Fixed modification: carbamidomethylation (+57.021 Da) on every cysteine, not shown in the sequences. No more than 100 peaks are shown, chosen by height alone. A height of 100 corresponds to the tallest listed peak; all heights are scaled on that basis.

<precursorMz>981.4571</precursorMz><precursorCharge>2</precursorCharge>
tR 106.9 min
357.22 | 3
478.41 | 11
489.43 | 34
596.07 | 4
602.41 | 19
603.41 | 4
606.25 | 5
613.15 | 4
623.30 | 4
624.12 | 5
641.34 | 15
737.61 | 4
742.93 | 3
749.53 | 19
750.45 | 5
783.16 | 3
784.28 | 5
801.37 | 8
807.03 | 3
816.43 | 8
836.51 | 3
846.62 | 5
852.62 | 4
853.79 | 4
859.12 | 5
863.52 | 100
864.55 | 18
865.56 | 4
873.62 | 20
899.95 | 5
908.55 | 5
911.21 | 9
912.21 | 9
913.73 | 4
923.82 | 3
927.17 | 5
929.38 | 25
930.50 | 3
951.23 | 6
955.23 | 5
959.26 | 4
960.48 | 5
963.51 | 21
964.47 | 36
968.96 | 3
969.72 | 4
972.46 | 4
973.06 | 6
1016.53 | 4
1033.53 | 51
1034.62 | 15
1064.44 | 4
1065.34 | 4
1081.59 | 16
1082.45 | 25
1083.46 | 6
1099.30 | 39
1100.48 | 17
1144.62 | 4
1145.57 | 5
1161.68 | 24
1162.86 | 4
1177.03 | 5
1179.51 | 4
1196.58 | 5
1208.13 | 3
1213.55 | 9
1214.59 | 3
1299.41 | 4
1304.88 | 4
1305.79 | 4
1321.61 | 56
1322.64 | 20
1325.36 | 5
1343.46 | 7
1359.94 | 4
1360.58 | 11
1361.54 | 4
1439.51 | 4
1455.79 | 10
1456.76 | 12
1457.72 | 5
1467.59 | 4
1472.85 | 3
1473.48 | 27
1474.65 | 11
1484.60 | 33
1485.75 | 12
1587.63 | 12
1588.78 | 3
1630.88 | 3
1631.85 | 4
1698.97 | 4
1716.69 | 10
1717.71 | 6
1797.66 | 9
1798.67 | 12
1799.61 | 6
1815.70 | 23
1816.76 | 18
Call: DTNFYCQGINFINEVK (firm, 99%)
Elemental formula: C87H128N22O28S
Monoisotopic mass: 1960.8989 Da
Precursor mass error: +0.4 ppm
Intensity explained: 80%
Cleavages seen: 13 of 15
Protein match: Serine/threonine-protein phosphatase 2A activator 1 (RRD1, P40454)
Residues: 244-259
Stretches of unproven order: D1-T2, G8-I9
Peaks accounted for: 489.43 [y4], 602.41 [y5], 749.53 [y6], 863.52 [y7], 1033.53 [y9], 1161.68 [y10], 1321.61 [y11], 1484.60 [y12], 742.93 [y12(2+)], 1631.85 [y13], 816.43 [y13(2+)], 873.62 [y14(2+)], 478.41 [b4], 641.34 [b5], 801.37 [b6], 929.38 [b7], 1099.30 [b9], 1213.55 [b10], 1360.58 [b11], 1473.48 [b12], 1587.63 [b13], 1716.69 [b14], 1815.70 [b15], 357.22 [y3-18], 1016.53 [y9-17], 1144.62 [y10-17], 1467.59 [y12-17], 623.30 [b5-18], 624.12 [b5-17], 783.16 [b6-18], 784.28 [b6-17], 911.21 [b7-18], 912.21 [b7-17], 1081.59 [b9-18], 1082.45 [b9-17], 1196.58 [b10-17], 1343.46 [b11-17], 1455.79 [b12-18], 1456.76 [b12-17], 1797.66 [b15-18], 1798.67 [b15-17], 613.15 [a5], 972.46 [p-18(2+)], 603.41 [y5+i], 750.45 [y6+i], 864.55 [y7+i], 930.50 [b7+i], 1034.62 [y9+i], 1083.46 [b9-17+i], 1100.48 [b9+i], 1162.86 [y10+i], 1214.59 [b10+i], 1322.64 [y11+i], 1361.54 [b11+i], 1457.72 [b12-17+i], 1474.65 [b12+i], 1485.75 [y12+i], 1588.78 [b13+i], 1717.71 [b14+i], 1799.61 [b15-17+i], 1816.76 [b15+i]

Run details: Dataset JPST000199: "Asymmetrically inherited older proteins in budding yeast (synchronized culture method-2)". This one is from Saccharomyces cerevisiae. Experimental condition: run type: fraction series; material: daughter cells; time: one synchronized cell cycle from virgin G1 cells; fraction: 3. Protease for the digest: trypsin. Spectrometer: LTQ Orbitrap. Fragments were measured at unit resolution, so match them within 0.5 m/z.